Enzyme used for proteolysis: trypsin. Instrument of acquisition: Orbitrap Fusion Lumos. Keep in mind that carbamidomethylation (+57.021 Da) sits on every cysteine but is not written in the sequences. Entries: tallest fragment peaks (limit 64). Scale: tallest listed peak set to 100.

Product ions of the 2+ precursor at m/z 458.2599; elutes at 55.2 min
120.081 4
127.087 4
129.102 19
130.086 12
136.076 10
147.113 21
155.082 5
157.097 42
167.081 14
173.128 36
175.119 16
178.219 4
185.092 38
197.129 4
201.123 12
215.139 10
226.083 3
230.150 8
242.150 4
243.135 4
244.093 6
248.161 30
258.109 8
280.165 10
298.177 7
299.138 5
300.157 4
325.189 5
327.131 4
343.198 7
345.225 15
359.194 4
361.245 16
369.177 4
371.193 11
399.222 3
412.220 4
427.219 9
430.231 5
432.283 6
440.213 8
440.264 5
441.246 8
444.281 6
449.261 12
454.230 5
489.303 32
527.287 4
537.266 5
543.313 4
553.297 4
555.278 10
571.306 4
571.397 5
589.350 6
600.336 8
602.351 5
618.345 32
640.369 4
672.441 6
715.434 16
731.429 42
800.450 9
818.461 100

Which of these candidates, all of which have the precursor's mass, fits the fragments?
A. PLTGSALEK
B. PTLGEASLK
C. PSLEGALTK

Final answer: C, PSLEGALTK. Number of matched b and y ions: 4 for A, 2 for B and 12 for C.

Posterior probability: 0.99
Fragment matches: y1 +K (147.113) | y2 +T (248.161) | y3 +L (361.245) | y4 +A (432.283) | y5 +G (489.303) | y6 +E (618.345) | y7 +L (731.429) | y8 +S (818.461) | b2 +PS (185.092) | b3 +L (298.177) | b4 +E (427.219) | b6 +GA (555.278) | y1-18 (129.102) | y1-17 (130.086) | y2-18 (230.150) | y6-18 (600.336) | y8-18 (800.450) | b2-18 (167.081) | b3-18 (280.165) | b6-18 (537.266) | a2 (157.097) | a4 (399.222) | internal-SL-28 (173.128) | internal-LT-18 (197.129) | internal-SL (201.123) | internal-LT (215.139) | internal-GAL (242.150) | internal-LE (243.135) | internal-EGA (258.109) | internal-LEG (300.157) | internal-GALT (343.198) | internal-LEGA (371.193)